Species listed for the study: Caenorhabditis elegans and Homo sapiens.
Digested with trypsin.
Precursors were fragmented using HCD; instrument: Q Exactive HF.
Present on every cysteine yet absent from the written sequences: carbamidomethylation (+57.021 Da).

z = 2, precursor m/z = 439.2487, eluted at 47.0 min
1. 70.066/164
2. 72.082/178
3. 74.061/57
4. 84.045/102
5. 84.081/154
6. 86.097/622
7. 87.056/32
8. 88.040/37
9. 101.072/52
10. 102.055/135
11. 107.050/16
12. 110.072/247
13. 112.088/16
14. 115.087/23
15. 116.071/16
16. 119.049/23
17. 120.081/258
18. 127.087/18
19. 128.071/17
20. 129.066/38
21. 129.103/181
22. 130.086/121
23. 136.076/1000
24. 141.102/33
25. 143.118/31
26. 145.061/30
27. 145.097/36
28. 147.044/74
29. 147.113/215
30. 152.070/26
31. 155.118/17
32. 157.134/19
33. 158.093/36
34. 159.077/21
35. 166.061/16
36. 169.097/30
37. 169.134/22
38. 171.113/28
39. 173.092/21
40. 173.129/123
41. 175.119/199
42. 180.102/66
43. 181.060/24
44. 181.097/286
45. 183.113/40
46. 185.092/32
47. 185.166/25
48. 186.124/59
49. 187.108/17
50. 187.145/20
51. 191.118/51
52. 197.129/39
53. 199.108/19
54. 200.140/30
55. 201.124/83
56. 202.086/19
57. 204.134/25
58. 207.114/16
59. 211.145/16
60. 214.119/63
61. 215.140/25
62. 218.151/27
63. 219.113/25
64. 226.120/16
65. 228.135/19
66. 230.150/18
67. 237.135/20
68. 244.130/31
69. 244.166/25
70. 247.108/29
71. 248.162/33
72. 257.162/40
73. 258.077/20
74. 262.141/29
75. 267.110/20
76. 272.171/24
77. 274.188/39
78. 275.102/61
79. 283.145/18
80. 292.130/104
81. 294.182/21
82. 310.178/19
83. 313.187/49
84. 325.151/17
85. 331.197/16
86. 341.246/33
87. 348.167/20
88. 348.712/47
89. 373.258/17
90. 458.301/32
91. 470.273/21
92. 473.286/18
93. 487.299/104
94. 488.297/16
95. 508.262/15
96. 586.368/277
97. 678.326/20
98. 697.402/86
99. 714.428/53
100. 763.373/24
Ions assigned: Imm-V at 72.08; Imm-Q-NH3 at 84.05; Imm-N at 87.06; Imm-Q at 101.07; Imm-R-NH3 at 112.09; Imm-Y at 136.08; y1-NH3 at 158.09; y1 at 175.12; y2-NH3 at 257.16; y2 at 274.19; b2-NH3 at 275.10; b2 at 292.13; int VNV at 313.19; y3 at 373.26; y4-NH3 at 470.27; y4 at 487.30; y5 at 586.37; y6-NH3 at 697.40; y6 at 714.43
Proposed sequence: YQVNVVR
ID confidence: high, 99%
Mods: none
Molecular formula: C39H64N12O11
Theoretical neutral mass: 876.4818 Da
Precursor error: +1.2 ppm
Explained intensity: 36%
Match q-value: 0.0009
Precursor neutral mass: 876.483 Da
Order not shown by the fragments: none